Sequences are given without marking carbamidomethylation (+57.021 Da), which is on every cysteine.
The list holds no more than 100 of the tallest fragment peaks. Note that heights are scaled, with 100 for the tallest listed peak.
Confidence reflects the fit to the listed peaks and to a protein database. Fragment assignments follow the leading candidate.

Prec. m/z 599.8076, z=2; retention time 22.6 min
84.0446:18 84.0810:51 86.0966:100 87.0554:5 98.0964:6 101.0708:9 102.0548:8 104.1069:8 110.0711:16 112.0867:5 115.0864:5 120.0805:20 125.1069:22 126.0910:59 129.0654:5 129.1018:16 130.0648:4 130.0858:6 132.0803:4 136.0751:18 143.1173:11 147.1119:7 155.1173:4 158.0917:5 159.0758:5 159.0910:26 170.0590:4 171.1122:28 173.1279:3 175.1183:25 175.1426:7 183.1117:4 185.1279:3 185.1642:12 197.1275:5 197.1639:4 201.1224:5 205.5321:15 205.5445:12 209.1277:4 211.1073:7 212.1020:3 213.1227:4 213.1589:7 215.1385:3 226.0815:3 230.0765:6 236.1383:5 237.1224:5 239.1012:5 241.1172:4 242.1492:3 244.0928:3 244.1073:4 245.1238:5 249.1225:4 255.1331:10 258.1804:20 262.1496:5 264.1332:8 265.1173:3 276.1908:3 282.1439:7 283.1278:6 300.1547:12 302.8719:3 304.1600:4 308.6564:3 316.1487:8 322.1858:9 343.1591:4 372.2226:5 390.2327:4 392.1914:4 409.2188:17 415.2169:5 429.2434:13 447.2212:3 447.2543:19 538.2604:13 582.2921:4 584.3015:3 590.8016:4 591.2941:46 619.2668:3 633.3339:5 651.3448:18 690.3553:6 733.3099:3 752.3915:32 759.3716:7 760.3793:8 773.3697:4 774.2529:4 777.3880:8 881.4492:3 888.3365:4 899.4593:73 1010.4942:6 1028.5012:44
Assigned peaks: 84.0446 -> immonium E-H2O; 84.0810 -> immonium K-NH3; 86.0966 -> immonium L/I; 102.0548 -> immonium E; 112.0867 -> immonium R-NH3; 120.0805 -> immonium F; 143.1173 -> a_1+; 158.0917 -> y_1-NH3+; 171.1122 -> b_1+; 175.1183 -> y_1+; 197.1275 -> int TL-H2O; 215.1385 -> int TL; 245.1238 -> y_2-NH3+; 249.1225 -> int FT; 262.1496 -> y_2+; 282.1439 -> b_2-H2O+; 283.1278 -> b_2-NH3+; 300.1547 -> b_2+; 392.1914 -> y_3-NH3+; 409.2188 -> y_3+; 447.2212 -> b_3+; 538.2604 -> y_4+; 590.8016 -> p-H2O++; 591.2941 -> p-NH3++; 633.3339 -> y_5-H2O+; 651.3448 -> y_5+; 752.3915 -> y_6+; 773.3697 -> b_6-NH3+; 881.4492 -> y_7-H2O+; 899.4593 -> y_7+; 1010.4942 -> y_8-H2O+; 1028.5012 -> y_8+
Peptide call: [Acetyl]-KEFTLEFSR (0.90)
PTMs: acetylation on the N-terminus | Calculated mass: 1197.6030 Da | Explained intensity: 53% | Bonds covered: 8 of 8 | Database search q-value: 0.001 | Neutral mass: 1197.601 Da

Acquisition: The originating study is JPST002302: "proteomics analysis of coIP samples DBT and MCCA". Species: Mus musculus. The sample: genotype: wild type; treatment: anti-MCCA antibody pull-down. Protease: trypsin. Which instrument and fragmentation? Q Exactive and HCD.